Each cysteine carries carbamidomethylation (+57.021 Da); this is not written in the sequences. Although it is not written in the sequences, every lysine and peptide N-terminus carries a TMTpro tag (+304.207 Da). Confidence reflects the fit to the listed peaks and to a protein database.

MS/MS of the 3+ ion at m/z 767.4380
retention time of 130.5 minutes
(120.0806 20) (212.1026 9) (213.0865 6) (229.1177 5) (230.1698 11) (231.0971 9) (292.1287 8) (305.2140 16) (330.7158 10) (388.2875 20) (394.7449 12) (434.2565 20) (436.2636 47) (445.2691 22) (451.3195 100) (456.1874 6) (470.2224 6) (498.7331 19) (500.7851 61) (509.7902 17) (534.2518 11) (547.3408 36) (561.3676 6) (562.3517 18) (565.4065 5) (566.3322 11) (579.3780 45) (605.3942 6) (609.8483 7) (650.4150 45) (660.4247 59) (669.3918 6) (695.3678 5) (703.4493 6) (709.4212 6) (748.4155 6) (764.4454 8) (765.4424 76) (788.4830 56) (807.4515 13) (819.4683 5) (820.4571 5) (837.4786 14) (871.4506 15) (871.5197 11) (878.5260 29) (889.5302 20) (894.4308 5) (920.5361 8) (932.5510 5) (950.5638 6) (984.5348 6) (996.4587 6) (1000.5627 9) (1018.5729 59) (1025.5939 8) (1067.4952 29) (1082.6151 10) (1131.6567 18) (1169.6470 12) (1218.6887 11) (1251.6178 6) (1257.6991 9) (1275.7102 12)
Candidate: ELLQTELSGFLDAQK [99%]
Chemical formula: C91[13C]14H172N20[15N]4O32 | Monoisotopic mass: 2299.2921 Da | Precursor mass error: +0.0 ppm | Intensity explained: 63% | Bond coverage: 14 of 14 | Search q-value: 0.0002 | From protein: Protein S100-A1 (S100A1, P23297) | Precursor neutral mass: 2299.292 Da | Residues the ladder does not order: none
Annotated peaks: y1+ (451.3195); y4+ (765.4424); b6+ (1018.5729); b3+ (660.4247); b4+ (788.4830); y2+ (579.3780); y3+ (650.4150); b2+ (547.3408); y5+ (878.5260); b5+ (889.5302); immonium F (120.0806); b1+ (434.2565); b7+ (1131.6567); y2-NH3+ (562.3517); tag ion (305.2140); y8+ (1169.6470); b9+ (1275.7102); b5-H2O+ (871.5197); b8+ (1218.6887); y7+ (1082.6151); internal TE (231.0971); b9-H2O+ (1257.6991); b6-H2O+ (1000.5627); y6+ (1025.5939); internal SGF (292.1287); y2-H2O+ (561.3676); internal TE-H2O (213.0865); y4-NH3+ (748.4155); internal LD (229.1177)

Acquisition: Sample origin: Homo sapiens. Experimental condition: strain: GSC456; material: glioblastoma stem cells; health: glioblastoma; fraction: 04. Digestion of the proteins employed trypsin. MS/MS on Orbitrap Fusion Lumos, fragmentation by HCD.